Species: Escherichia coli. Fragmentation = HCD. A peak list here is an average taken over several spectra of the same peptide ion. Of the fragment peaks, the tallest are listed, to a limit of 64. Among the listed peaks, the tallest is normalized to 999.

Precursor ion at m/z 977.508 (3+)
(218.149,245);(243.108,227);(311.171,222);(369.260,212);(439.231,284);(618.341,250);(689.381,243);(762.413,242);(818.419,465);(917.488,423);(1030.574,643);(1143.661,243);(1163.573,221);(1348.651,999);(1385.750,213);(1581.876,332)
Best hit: RLVTYQTDAN[Deamidated]GQPVN[Deamidated]QILVEAATDIAK - 90%
Modifications: deamidation on N10 and deamidation on N15
Source protein: Succinate--CoA ligase [ADP-forming] subunit beta (sucC, P0A836)
Labelled peaks: 218.149 is y2; 369.260 is b3; 618.341 is y6; 689.381 is y7; 818.419 is y8; 917.488 is y9; 1030.574 is y10; 1143.661 is y11; 1163.573 is b10; 1348.651 is b12